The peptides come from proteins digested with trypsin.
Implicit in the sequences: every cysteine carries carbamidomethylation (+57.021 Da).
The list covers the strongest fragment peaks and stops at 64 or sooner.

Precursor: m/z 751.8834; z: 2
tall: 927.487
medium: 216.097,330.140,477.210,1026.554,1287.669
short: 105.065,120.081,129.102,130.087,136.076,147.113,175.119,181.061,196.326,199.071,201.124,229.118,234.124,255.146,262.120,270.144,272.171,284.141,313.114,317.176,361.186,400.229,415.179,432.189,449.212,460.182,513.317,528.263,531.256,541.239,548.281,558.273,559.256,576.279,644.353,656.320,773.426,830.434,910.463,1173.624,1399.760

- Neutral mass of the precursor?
  1501.752 Da; that is (m/z − 1.00728) times 2.

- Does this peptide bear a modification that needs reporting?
  None.

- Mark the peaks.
  * 175.12 = y1 +R
* 272.17 = y2 +P
* 400.23 = y3 +Q
* 513.32 = y4 +L
* 644.35 = y5 +M
* 830.43 = y6 +W
* 927.49 = y7 +P
* 1026.55 = y8 +V
* 1173.62 = y9 +F
* 1287.67 = y10 +N
* 216.10 = b2 +SQ
* 330.14 = b3 +N
* 477.21 = b4 +F
* 576.28 = b5 +V
* 255.15 = y2-NH3
* 910.46 = y7-NH3
* 199.07 = b2-NH3
* 313.11 = b3-NH3
* 460.18 = b4-NH3
* 558.27 = b5-H2O
* 559.26 = b5-NH3
* 449.21 = a4
* 548.28 = a5
* 234.12 = internal NF-CO
* 262.12 = internal NF
* 284.14 = internal PW
* 361.19 = internal NFV
* 415.18 = internal PWM
* 528.26 = internal PWML
* 656.32 = internal PWMLQ
* 120.08 = Imm-F

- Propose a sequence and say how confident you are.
    SQNFVPWMLQPR: 99%

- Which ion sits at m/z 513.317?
  m/z 513.317: y4, the last 4 residues (LQPR), charge 1+.

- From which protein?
  Beta-hexosaminidase (SMACR_04610, A0A8S9A4X4), residues 83 to 94.